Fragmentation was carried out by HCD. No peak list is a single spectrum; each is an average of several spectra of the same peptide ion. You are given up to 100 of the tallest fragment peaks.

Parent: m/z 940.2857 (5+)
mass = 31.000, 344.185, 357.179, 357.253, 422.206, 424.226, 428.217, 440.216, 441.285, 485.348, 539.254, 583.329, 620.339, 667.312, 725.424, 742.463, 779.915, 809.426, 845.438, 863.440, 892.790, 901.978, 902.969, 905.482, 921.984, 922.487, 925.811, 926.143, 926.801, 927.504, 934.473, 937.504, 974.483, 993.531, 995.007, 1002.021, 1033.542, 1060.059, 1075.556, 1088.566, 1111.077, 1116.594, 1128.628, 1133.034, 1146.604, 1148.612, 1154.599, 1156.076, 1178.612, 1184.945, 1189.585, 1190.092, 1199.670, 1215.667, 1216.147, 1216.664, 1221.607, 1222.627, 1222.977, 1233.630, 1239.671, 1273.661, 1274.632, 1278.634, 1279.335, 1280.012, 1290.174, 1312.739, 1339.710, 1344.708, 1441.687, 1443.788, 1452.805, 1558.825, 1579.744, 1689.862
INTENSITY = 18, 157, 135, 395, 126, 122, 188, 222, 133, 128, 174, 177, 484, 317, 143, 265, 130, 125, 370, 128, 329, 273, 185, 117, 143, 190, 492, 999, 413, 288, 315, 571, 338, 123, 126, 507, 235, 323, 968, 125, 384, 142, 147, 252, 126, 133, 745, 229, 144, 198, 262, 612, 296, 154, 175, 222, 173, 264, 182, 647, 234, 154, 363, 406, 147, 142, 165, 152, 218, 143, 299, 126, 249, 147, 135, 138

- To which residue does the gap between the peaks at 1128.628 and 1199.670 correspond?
  The observed gap, 71.042, agrees with the residue mass of alanine (A), 71.037.

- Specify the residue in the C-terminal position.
  The residue is lysine (K).

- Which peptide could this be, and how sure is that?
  {"YFIDQPVAVLSNNRPAGYLLSASAFEALMDMLAEQEEKKPIK": "very high"}

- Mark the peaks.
  357.253 y3, 485.348 y4, 1128.628 y9, 1199.670 y10, 1312.739 y11, 1443.788 y12, 1558.825 y13, 779.915 y13++, 1689.862 y14, 845.438 y14++, 901.978 y15++, 937.504 y16++, 1002.021 y17++, 1075.556 y18++, 1111.077 y19++, 1154.599 y20++, 1190.092 y21++, 1290.174 y23++, 424.226 b3, 539.254 b4, 667.312 b5, 863.440 b7, 934.473 b8, 1033.542 b9, 809.426 b14++, 921.984 b17++, 1060.059 b19++, 1116.594 b20++, 1215.667 b11-H2O, 995.007 b18-NH3++, 1339.710 b25-NH3++, 357.179 internal IDQ, 440.216 internal DQPV, 922.487 b17++ iso1, 1216.664 b11-H2O iso1

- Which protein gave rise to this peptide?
  Antitoxin YafN (yafN, Q47156), residues 22 to 63.

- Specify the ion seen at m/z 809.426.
  The peak at m/z 809.426 is b14++: the first 14 residues (YFIDQPVAVLSNNR), charge 2+.

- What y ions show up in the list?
  y3, y4, y9, y10, y11, y12, y13, y14, y15, y16, y17, y18, y19, y20, y21 and y23.